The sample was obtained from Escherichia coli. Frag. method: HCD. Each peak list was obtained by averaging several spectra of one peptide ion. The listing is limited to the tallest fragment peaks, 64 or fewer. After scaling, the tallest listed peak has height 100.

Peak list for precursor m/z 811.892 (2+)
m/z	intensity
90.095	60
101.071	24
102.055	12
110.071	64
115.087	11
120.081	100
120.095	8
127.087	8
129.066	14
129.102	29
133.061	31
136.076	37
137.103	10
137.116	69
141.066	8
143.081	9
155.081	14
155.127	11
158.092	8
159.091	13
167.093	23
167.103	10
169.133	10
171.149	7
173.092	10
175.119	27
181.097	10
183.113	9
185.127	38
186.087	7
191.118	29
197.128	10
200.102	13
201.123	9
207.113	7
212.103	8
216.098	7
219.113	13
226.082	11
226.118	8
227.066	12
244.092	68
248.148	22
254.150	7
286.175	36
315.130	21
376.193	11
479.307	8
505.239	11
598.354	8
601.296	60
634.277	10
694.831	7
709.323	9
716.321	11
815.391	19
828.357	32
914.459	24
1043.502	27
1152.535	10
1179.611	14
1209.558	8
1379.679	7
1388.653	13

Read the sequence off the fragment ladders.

For precursor m/z 811.892 and charge 2+: neutral mass 1621.769 Da.

Stepping through the y ions from the C-terminus, beginning from water plus a proton (19.018):
y1 185.127: +166.109 = R(+10.01)
y2 286.175: +101.048 = T
y4 601.296: +315.121 = tentatively E + W, order unknown
y5 716.321: +115.025 = D
y6 815.391: +99.070 = V
y7 914.459: +99.068 = V
y8 1043.502: +129.043 = E
y9 1179.611: +136.109 = K(+8.01)
y11 1379.679: +200.068 = tentatively A + E, or C + P, order unknown
Subtracting the last y ion from MH+: 243.10 = tentatively D + Q, or E + N, or G + W, order unknown

b series, read from the N-terminus, beginning at a proton (1.007):
b2 244.092: +243.085 = tentatively D + Q, or E + N, or G + W, order unknown
b3 315.130: +71.038 = A
b 709.323: +394.193 = a stretch that the mass alone does not identify

Given the precursor mass, the b ion at 315.130 and the y ion at 1179.611 break bonds that are 129.04 apart: E

Together the steps give <243.085>AEK(+8.01)EVVD<315.121>TR(+10.01), with each open stretch written as its mass.

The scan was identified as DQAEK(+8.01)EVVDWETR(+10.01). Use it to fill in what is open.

DQ weighs 243.086, for the gap of 243.085.
WE weighs 315.122, for the gap of 315.121.
Total: 1621.770 Da calculated, 1621.769 Da from the precursor.

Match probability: 99%
Fragment ions: b2 = 244.092, y4 = 601.296, y1 = 185.127, y2 = 286.175, y8 = 1043.502, y7 = 914.459, imm(Q) = 101.071, b3 = 315.130, y6 = 815.391, y9 = 1179.611, imm(W) = 159.091, b2-NH3 = 227.066, imm(E) = 102.055, y5 = 716.321, b2-H2O = 226.082, b6 = 709.323, a2 = 216.098, y11 = 1379.679